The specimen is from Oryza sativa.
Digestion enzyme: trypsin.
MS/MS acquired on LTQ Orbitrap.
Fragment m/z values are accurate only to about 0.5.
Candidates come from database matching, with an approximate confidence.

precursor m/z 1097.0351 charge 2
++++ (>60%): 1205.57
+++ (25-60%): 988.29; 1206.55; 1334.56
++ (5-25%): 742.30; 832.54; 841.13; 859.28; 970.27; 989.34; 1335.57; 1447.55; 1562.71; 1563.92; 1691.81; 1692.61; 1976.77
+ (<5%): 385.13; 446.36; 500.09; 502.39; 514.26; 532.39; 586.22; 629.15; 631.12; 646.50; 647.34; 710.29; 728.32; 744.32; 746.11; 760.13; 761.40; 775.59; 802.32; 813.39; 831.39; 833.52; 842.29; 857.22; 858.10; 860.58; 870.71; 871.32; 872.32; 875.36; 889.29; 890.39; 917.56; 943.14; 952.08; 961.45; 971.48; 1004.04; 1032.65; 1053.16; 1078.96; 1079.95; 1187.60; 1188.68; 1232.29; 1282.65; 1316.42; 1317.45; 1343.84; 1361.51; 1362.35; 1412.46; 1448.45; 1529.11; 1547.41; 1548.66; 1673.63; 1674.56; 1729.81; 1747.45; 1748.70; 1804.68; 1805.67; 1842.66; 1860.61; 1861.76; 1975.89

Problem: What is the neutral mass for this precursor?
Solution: 2192.056 Da [(m/z − 1.00728) × 2].

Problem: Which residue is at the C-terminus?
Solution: Lysine (K).

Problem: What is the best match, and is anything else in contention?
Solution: VSAMIEDLEPFEGESLLDAK - almost certain, 99%

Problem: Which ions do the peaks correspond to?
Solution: y4 at 446.36; y6 at 646.50; y8 at 832.54; y9 at 961.45; y11 at 1205.57; y12 at 1334.56; y13 at 1447.55; y14 at 1562.71; y15 at 1691.81; b7 at 746.11; b8 at 859.28; b9 at 988.29; b12 at 1361.51; b18 at 1975.89; y11-H2O at 1187.60; b7-H2O at 728.32; b9-H2O at 970.27; a8 at 831.39; y8 13C at 833.52; b9 13C at 989.34; y11-H2O 13C at 1188.68; y11 13C at 1206.55; y12 13C at 1335.57; b12 13C at 1362.35; y13 13C at 1448.45; b18 13C at 1976.77